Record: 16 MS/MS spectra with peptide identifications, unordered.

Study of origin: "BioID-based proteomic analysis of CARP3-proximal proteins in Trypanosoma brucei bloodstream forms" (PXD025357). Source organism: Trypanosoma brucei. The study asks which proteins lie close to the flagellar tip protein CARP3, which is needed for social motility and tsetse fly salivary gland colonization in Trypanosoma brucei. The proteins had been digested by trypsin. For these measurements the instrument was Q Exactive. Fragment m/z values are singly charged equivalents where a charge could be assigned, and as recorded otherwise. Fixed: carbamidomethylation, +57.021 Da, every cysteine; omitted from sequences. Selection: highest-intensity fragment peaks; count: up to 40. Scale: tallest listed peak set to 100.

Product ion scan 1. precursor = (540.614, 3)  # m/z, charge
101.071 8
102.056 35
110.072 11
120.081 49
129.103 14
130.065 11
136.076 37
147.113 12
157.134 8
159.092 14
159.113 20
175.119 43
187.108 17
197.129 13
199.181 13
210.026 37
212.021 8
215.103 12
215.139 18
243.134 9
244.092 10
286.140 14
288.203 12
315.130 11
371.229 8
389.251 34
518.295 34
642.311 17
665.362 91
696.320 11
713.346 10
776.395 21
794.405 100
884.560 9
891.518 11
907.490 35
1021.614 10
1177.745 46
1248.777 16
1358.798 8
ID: VDALNEAIEFETIR
Conf.: confident
Backbone bonds with an ion: 10 of 13
Taxon: Trypanosoma brucei
Residues whose order the peaks leave open: V1-D2, L4-E6
Annotation: 175.119 [y1] | 288.203 [y2] | 389.251 [y3] | 518.295 [y4] | 665.362 [y5] | 794.405 [y6] | 907.490 [y7] | 215.103 [b2] | 286.140 [b3] | 642.311 [b6] | 713.346 [b7] | 776.395 [y6-H2O] | 696.320 [b7-NH3] | 187.108 [a2] | 197.129 [int. TI-H2O] | 215.139 [int. TI] | 243.134 [int. IE] | 244.092 [int. NE] | 315.130 [int. NEA] | 102.056 [imm E] | 120.081 [imm F]

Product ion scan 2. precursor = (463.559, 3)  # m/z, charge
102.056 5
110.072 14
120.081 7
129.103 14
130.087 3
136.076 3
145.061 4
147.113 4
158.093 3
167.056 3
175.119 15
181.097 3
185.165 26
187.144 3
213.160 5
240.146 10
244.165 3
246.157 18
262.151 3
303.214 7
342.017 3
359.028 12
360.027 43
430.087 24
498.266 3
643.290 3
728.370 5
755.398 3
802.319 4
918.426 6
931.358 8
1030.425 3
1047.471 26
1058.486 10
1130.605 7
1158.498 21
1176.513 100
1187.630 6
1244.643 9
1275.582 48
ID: LVEEREEEEAR
Conf.: confident
Backbone bonds with an ion: 6 of 10
Taxon: Trypanosoma brucei
Residues whose order the peaks leave open: R5-E9
Annotation: 175.119 [y1] | 246.157 [y2] | 918.426 [y7] | 1047.471 [y8] | 1176.513 [y9] | 1275.582 [y10] | 213.160 [b2] | 158.093 [y1-NH3] | 1158.498 [y9-H2O] | 185.165 [a2] | 102.056 [imm E]

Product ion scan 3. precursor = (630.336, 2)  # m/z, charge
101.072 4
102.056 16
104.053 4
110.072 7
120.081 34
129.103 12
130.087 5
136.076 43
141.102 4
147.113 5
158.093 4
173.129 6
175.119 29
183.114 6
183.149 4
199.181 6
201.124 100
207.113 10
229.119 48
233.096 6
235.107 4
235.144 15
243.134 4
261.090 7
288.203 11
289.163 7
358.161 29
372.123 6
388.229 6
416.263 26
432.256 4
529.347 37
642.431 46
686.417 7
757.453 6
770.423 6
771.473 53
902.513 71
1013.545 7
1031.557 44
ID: DLEMELIQLR
Conf.: confident
Backbone bonds with an ion: 8 of 9
Taxon: Trypanosoma brucei
Residues whose order the peaks leave open: D1-L2
Annotation: 175.119 [y1] | 288.203 [y2] | 416.263 [y3] | 529.347 [y4] | 642.431 [y5] | 771.473 [y6] | 902.513 [y7] | 1031.557 [y8] | 229.119 [b2] | 358.161 [b3] | 158.093 [y1-NH3] | 1013.545 [y8-H2O] | 201.124 [a2] | 233.096 [int. EM-CO] | 243.134 [int. LE] | 261.090 [int. EM] | 101.072 [imm Q] | 102.056 [imm E] | 104.053 [imm M]

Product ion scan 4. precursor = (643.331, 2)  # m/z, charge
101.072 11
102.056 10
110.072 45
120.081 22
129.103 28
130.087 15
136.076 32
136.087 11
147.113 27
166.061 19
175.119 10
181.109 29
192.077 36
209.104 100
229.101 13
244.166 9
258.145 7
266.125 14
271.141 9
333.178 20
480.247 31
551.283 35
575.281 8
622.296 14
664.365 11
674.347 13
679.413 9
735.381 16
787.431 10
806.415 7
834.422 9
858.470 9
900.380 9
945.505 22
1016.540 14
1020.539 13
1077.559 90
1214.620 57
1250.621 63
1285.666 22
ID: AHGGGELIAFGEK
Conf.: confident
Backbone bonds with an ion: 8 of 12
Residues whose order the peaks leave open: G4-L7, G11-E12
Annotation: 147.113 [y1] | 333.178 [y3] | 480.247 [y4] | 551.283 [y5] | 664.365 [y6] | 1020.539 [y10] | 1077.559 [y11] | 1214.620 [y12] | 209.104 [b2] | 266.125 [b3] | 622.296 [b7] | 735.381 [b8] | 806.415 [b9] | 129.103 [y1-H2O] | 130.087 [y1-NH3] | 258.145 [y2-H2O] | 945.505 [y9-H2O] | 181.109 [a2] | 102.056 [imm E] | 110.072 [imm H] | 120.081 [imm F]

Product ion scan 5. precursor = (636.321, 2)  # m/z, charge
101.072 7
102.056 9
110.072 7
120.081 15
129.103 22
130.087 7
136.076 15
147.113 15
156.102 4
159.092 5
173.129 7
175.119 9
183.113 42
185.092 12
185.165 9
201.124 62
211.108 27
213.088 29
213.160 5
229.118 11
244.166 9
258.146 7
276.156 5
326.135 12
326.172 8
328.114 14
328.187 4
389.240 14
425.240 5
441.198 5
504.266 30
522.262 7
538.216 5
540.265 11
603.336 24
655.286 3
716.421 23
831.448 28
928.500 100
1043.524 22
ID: EVDPDLVDLEK
Conf.: confident
Backbone bonds with an ion: 9 of 10
Taxon: Trypanosoma brucei
Residues whose order the peaks leave open: E1-V2
Annotation: 147.113 [y1] | 276.156 [y2] | 389.240 [y3] | 504.266 [y4] | 603.336 [y5] | 716.421 [y6] | 831.448 [y7] | 928.500 [y8] | 1043.524 [y9] | 522.262 [y9++] | 229.118 [b2] | 441.198 [b4] | 129.103 [y1-H2O] | 130.087 [y1-NH3] | 258.146 [y2-H2O] | 211.108 [b2-H2O] | 326.135 [b3-H2O] | 538.216 [b5-H2O] | 102.056 [a1] | 201.124 [a2] | 185.092 [int. DP-CO] | 185.165 [int. LV-CO] | 213.088 [int. DP] | 213.160 [int. LV] | 326.172 [int. PDL] | 328.114 [int. DPD] | 328.187 [int. DLV] | 425.240 [int. PDLV] | 540.265 [int. PDLVD]

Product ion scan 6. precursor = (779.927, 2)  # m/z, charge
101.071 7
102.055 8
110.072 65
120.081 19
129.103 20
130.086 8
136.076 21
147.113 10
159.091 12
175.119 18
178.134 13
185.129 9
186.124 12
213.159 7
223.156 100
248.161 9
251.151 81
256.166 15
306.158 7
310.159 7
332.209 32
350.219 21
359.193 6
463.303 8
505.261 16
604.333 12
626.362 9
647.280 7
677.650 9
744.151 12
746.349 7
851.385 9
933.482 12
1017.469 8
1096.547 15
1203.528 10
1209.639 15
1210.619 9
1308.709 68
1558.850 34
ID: HIVLYDTIVEQTK
Conf.: confident
Backbone bonds with an ion: 8 of 12
Taxon: Trypanosoma brucei
Residues whose order the peaks leave open: H1-I2, D6-I8, E10-Q11
Annotation: 147.113 [y1] | 248.161 [y2] | 505.261 [y4] | 604.333 [y5] | 933.482 [y8] | 1096.547 [y9] | 1209.639 [y10] | 1308.709 [y11] | 251.151 [b2] | 350.219 [b3] | 463.303 [b4] | 626.362 [b5] | 129.103 [y1-H2O] | 130.086 [y1-NH3] | 359.193 [y3-NH3] | 332.209 [b3-H2O] | 223.156 [a2] | 1558.850 [parent] | 213.159 [int. IV] | 101.071 [imm Q] | 102.055 [imm E] | 110.072 [imm H] | 136.076 [imm Y]

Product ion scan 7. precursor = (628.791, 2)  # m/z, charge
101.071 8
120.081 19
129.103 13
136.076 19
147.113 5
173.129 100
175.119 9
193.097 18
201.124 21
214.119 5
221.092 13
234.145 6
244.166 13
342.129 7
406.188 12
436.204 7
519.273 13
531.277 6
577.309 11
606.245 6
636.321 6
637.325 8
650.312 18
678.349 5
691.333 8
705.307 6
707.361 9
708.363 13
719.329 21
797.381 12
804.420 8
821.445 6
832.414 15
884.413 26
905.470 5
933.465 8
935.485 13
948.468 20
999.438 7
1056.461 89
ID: TVGDSFMIACR
Conf.: confident
Backbone bonds with an ion: 8 of 10
Residues whose order the peaks leave open: T1-V2, A9-C10
Annotation: 175.119 [y1] | 406.188 [y3] | 519.273 [y4] | 650.312 [y5] | 797.381 [y6] | 884.413 [y7] | 999.438 [y8] | 1056.461 [y9] | 201.124 [b2] | 173.129 [a2] | 120.081 [imm F]

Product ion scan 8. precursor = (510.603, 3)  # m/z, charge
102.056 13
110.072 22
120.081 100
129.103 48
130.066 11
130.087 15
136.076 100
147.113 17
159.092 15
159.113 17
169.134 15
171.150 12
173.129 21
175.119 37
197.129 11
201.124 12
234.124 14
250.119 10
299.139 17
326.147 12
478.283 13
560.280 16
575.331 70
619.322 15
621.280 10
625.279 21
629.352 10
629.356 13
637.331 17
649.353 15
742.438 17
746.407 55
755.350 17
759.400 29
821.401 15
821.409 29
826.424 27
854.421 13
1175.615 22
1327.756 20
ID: TSHPTLFPNTSSLK
Conf.: probable
Backbone bonds with an ion: 5 of 13
Taxon: Trypanosoma brucei
Residues whose order the peaks leave open: T1-H3, P4-L6, N9-L13
Annotation: 147.113 [y1] | 649.353 [y6] | 746.407 [y7] | 326.147 [b3] | 637.331 [b6] | 129.103 [y1-H2O] | 130.087 [y1-NH3] | 619.322 [b6-H2O] | 110.072 [imm H] | 120.081 [imm F]

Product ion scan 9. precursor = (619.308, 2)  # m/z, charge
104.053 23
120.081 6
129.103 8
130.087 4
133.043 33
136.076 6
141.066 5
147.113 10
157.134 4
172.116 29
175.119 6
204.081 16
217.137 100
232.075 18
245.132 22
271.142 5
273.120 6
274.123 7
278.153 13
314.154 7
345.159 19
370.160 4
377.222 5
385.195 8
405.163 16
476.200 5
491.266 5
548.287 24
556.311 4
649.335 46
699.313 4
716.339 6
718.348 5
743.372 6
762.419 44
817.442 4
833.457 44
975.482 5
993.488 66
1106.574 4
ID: MLCALTGNVMK
Conf.: confident
Backbone bonds with an ion: 10 of 10
Taxon: Trypanosoma brucei
Residues whose order the peaks leave open: none
Annotation: 147.113 [y1] | 278.153 [y2] | 377.222 [y3] | 491.266 [y4] | 548.287 [y5] | 649.335 [y6] | 762.419 [y7] | 833.457 [y8] | 993.488 [y9] | 1106.574 [y10] | 245.132 [b2] | 405.163 [b3] | 476.200 [b4] | 129.103 [y1-H2O] | 130.087 [y1-NH3] | 975.482 [y9-H2O] | 217.137 [a2] | 204.081 [int. CA-CO] | 232.075 [int. CA] | 271.142 [int. GNV] | 273.120 [int. TGN] | 274.123 [int. LC] | 345.159 [int. LCA] | 104.053 [imm M] | 133.043 [imm C(cam)]

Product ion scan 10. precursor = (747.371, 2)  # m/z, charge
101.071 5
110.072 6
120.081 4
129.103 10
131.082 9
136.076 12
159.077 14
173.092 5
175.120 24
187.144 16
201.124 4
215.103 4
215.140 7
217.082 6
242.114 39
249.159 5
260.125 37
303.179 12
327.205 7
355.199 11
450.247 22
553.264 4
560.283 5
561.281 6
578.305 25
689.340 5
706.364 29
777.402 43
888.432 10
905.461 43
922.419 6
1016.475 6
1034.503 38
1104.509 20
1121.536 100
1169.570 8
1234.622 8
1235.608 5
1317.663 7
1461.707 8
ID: SATLSEQAQQFQR
Conf.: confident
Backbone bonds with an ion: 11 of 12
Taxon: Trypanosoma brucei
Residues whose order the peaks leave open: S1-A2
Annotation: 175.120 [y1] | 303.179 [y2] | 450.247 [y3] | 578.305 [y4] | 706.364 [y5] | 777.402 [y6] | 905.461 [y7] | 1034.503 [y8] | 1121.536 [y9] | 1234.622 [y10] | 159.077 [b2] | 260.125 [b3] | 689.340 [y5-NH3] | 888.432 [y7-NH3] | 1104.509 [y9-NH3] | 1317.663 [y11-H2O] | 242.114 [b3-H2O] | 355.199 [b4-H2O] | 131.082 [a2] | 173.092 [int. AT] | 187.144 [int. TL-CO] | 201.124 [int. LS] | 215.140 [int. TL] | 217.082 [int. SE] | 101.071 [imm Q] | 120.081 [imm F]

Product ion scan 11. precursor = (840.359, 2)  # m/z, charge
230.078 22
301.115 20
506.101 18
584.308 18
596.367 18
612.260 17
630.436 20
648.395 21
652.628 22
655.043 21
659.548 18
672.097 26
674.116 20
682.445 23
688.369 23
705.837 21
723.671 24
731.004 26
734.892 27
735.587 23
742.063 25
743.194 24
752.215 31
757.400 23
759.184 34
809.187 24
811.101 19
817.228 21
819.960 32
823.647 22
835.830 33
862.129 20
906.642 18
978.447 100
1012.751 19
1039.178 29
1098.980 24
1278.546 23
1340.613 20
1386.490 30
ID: NDATGNEPTSSSETGGR
Conf.: probable
Backbone bonds with an ion: 4 of 16
Taxon: Trypanosoma brucei
Residues whose order the peaks leave open: N1-D2, G5-E7, P8-R17
Annotation: 978.447 [y10] | 1278.546 [y13] | 230.078 [b2] | 301.115 [b3]

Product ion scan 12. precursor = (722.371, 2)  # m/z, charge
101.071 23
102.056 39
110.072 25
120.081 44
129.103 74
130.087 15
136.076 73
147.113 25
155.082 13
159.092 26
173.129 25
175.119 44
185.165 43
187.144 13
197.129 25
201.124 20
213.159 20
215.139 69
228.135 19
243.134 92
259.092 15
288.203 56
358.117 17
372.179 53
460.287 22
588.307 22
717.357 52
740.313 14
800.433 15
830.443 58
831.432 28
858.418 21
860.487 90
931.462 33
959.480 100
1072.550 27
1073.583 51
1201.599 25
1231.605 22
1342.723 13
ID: IEELEIENADLR
Conf.: confident
Backbone bonds with an ion: 8 of 11
Taxon: Trypanosoma brucei
Residues whose order the peaks leave open: I1-E2, N8-D10
Annotation: 175.119 [y1] | 288.203 [y2] | 588.307 [y5] | 717.357 [y6] | 830.443 [y7] | 959.480 [y8] | 1072.550 [y9] | 1201.599 [y10] | 243.134 [b2] | 372.179 [b3] | 215.139 [a2] | 259.092 [int. EE] | 102.056 [imm E]

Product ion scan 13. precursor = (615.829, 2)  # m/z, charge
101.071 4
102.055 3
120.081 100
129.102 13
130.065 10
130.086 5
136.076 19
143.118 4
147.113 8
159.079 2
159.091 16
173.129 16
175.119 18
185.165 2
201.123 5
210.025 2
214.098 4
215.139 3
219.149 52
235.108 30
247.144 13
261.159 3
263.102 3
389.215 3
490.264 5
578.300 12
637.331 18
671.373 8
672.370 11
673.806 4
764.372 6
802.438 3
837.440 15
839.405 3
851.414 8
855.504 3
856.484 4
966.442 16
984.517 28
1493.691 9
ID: FVFSLFTNAGK
Conf.: confident
Backbone bonds with an ion: 6 of 10
Taxon: Trypanosoma brucei
Residues whose order the peaks leave open: F1-V2, S4-L5, N8-G10
Annotation: 147.113 [y1] | 389.215 [y4] | 490.264 [y5] | 637.331 [y6] | 837.440 [y8] | 984.517 [y9] | 247.144 [b2] | 129.102 [y1-H2O] | 130.086 [y1-NH3] | 219.149 [a2] | 173.129 [int. SL-CO] | 201.123 [int. SL] | 235.108 [int. FS] | 261.159 [int. LF] | 120.081 [imm F]

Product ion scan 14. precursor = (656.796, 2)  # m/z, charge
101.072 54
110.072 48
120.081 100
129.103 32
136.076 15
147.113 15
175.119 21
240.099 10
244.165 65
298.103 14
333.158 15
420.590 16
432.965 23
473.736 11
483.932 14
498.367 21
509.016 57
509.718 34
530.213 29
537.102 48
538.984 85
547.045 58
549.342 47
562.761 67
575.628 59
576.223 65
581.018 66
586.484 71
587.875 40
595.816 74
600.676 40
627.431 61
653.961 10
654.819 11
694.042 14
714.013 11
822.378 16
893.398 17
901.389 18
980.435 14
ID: FGQSAAEEAM(+15.99)QK
Conf.: probable
Backbone bonds with an ion: 4 of 11
Taxon: Trypanosoma brucei
Residues whose order the peaks leave open: F1-Q3, A6-Q11
Annotation: 147.113 [y1] | 822.378 [y7] | 893.398 [y8] | 980.435 [y9] | 333.158 [b3] | 129.103 [y1-H2O] | 101.072 [imm Q] | 120.081 [imm F]

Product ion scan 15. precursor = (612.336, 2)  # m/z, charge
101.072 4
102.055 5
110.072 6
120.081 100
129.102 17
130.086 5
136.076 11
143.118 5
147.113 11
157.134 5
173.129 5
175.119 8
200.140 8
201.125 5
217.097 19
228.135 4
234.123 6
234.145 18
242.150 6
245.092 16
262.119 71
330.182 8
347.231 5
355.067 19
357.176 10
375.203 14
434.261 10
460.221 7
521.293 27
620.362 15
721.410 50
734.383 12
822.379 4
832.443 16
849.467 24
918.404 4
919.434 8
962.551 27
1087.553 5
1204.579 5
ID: FNLQTVSSISK
Conf.: confident
Backbone bonds with an ion: 9 of 10
Taxon: Trypanosoma brucei
Residues whose order the peaks leave open: F1-N2
Annotation: 147.113 [y1] | 234.145 [y2] | 347.231 [y3] | 434.261 [y4] | 521.293 [y5] | 620.362 [y6] | 721.410 [y7] | 849.467 [y8] | 962.551 [y9] | 262.119 [b2] | 375.203 [b3] | 129.102 [y1-H2O] | 130.086 [y1-NH3] | 832.443 [y8-NH3] | 245.092 [b2-NH3] | 234.123 [a2] | 173.129 [int. TV-CO] | 200.140 [int. NL-CO] | 201.125 [int. TV] | 228.135 [int. NL] | 242.150 [int. LQ] | 101.072 [imm Q] | 120.081 [imm F]

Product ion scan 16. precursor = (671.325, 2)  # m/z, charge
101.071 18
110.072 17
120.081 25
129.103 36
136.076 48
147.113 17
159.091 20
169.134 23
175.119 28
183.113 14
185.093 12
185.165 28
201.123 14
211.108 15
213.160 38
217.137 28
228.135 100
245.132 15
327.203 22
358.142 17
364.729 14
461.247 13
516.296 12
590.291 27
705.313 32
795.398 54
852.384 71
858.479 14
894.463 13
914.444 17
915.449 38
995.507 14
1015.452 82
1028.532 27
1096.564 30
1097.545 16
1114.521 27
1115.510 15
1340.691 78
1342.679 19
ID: INVYFDEATGGR
Conf.: confident
Backbone bonds with an ion: 7 of 11
Taxon: Trypanosoma brucei
Residues whose order the peaks leave open: I1-N2, A8-G11
Annotation: 175.119 [y1] | 461.247 [y5] | 590.291 [y6] | 705.313 [y7] | 852.384 [y8] | 1015.452 [y9] | 1114.521 [y10] | 228.135 [b2] | 327.203 [b3] | 211.108 [b2-NH3] | 120.081 [imm F] | 136.076 [imm Y]